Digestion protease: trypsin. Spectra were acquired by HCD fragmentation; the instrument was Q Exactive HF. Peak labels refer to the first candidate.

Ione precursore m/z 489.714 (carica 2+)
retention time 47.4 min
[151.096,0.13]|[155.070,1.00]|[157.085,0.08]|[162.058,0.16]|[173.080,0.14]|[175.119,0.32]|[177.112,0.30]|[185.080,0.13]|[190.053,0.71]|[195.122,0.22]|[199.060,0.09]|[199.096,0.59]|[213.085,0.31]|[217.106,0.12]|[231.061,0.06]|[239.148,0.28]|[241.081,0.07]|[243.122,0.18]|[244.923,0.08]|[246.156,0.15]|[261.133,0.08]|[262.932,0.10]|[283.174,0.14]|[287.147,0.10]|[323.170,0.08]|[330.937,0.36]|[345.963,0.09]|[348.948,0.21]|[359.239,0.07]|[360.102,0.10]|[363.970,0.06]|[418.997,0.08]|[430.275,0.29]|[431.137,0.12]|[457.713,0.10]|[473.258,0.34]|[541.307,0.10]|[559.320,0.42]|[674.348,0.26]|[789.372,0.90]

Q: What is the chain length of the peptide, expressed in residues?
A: 8 amino acid residues.

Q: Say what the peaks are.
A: y1 +R 175.119, y2 +A 246.156, y3 +L 359.239, y4 +A 430.275, y5 +E 559.320, y6 +D 674.348, y7 +D 789.372, b1 +(+42.01)-M(+15.99) 190.053, y5-18 541.307, b2-64 241.081, a1 162.058, precursor-64(2+) 457.713, int. DDE 360.102, int. DDEA 431.137

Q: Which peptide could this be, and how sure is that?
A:
  (+42.01)-M(+15.99)DDEALAR (secure, 99%)

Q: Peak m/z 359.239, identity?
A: The peak at m/z 359.239 comes from y3, that is, the last 3 residues (LAR), charge 1+.

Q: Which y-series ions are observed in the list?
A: y1, y2, y3, y4, y5, y6 and y7.

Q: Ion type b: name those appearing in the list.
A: b1.